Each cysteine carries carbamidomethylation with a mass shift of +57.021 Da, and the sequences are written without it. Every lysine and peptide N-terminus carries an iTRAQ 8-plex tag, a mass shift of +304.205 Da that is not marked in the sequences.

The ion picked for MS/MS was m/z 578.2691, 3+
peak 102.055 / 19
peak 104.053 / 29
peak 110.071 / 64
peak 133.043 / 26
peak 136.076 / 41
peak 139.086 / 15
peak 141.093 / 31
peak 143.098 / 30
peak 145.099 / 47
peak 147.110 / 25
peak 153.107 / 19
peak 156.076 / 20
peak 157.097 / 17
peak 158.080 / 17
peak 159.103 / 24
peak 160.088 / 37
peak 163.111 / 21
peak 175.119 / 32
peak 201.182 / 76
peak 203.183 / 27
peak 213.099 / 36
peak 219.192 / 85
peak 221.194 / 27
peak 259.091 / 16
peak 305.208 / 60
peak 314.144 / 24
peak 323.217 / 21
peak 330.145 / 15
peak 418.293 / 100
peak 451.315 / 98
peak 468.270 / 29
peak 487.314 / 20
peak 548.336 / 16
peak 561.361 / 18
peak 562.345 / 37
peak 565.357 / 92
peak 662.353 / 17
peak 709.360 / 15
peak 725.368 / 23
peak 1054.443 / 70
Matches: {"YGEDDSTSFITHG": 0.25}
Neutral mass: 1731.785 Da
Explained peaks:
- y2, 213.099
- y3, 314.144
- b1, 468.270
- b7-H2O, 1054.443
- immonium E, 102.055
- immonium H, 110.071
- immonium Y, 136.076

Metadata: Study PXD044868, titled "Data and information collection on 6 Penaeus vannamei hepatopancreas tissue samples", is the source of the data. This one is from Penaeus vannamei. Experimental condition: material: hepatopancreas; treatment: white spot syndrome virus infection; time: 12 h post infection. The protease used was trypsin. Instrument used: Q Exactive HF.